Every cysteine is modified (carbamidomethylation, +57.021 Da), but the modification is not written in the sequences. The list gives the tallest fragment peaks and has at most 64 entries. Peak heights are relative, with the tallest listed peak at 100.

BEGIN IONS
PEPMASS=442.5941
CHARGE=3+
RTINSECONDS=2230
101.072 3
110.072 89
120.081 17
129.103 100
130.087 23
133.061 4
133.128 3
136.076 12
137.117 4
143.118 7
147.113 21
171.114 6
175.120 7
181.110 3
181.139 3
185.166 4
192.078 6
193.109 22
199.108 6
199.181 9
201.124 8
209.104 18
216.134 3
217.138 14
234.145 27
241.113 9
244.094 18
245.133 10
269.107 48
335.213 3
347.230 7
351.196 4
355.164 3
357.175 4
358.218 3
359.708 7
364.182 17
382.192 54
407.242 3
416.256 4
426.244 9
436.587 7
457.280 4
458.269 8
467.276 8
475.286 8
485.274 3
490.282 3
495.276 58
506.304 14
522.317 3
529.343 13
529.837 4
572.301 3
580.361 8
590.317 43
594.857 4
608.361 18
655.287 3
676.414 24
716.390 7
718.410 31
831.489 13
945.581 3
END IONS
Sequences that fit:
#1 HMILIKDQLSK (secure, 99%)
PTMs: none; Elemental formula: C59H104N16O16S; Theoretical neutral mass: 1324.7537 Da; Error: +5.1 ppm; Observed mass: 1324.760 Da; Order not shown by the fragments: none
Fragment matches: 101.07 imm Q; 110.07 imm H; 129.10 y1-H2O; 130.09 y1-NH3; 147.11 y1; 201.12 internal-LS; 216.13 y2-H2O; 217.14 internal-MI-CO; 234.15 y2; 241.11 a2; 244.09 internal-DQ; 245.13 internal-MI; 269.11 b2; 347.23 y3; 351.20 y6-NH3(2+); 357.18 internal-DQL; 358.22 internal-MIL; 359.71 y6(2+); 364.18 b3-H2O; 382.19 b3; 407.24 y7-H2O(2+); 416.26 y7(2+); 426.24 b7(2+); 436.59 p-H2O(3+); 457.28 y4-H2O; 475.29 y4; 485.27 internal-IKDQ; 495.28 b4; 572.30 y5-H2O; 590.32 y5; 594.86 y10(2+); 608.36 b5; 718.41 y6; 831.49 y7

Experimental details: The sample was obtained from Homo sapiens. Recorded for this sample: extract: whole proteome; method: triplex SILAC (light/medium/heavy), basic reversed-phase fractionation, Q Exactive; silac mix: light DMSO, medium lenalidomide 1 uM, heavy lenalidomide 10 uM; fraction: 12. Digestion protease: trypsin. Dissociation method: HCD.